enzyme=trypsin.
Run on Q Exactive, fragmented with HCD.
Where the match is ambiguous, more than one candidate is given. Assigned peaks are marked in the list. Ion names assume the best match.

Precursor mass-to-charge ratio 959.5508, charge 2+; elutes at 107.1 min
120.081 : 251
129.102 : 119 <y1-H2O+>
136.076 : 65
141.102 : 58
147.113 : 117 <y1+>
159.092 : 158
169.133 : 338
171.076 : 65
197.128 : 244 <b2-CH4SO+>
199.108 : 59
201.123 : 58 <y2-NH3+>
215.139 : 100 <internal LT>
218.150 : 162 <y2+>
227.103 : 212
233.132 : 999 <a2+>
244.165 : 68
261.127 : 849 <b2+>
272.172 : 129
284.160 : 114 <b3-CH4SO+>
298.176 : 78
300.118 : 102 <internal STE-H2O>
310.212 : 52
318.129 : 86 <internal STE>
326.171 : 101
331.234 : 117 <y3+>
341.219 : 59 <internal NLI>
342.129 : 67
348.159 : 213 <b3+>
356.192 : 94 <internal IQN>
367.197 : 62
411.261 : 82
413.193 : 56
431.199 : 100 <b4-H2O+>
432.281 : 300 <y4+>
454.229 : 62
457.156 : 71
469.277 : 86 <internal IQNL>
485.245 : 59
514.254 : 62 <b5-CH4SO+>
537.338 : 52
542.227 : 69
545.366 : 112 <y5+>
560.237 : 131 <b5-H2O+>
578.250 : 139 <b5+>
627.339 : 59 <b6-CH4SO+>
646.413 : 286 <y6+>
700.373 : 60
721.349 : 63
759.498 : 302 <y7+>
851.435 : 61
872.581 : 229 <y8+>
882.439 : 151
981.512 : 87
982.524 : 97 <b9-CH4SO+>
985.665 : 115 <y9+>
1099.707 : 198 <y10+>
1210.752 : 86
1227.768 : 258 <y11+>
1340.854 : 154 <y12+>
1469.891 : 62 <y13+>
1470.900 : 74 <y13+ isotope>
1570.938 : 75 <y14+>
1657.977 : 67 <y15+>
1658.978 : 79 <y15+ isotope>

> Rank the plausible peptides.
M[Oxidation]LSTEIQNLILTITLAK (confident, 99%)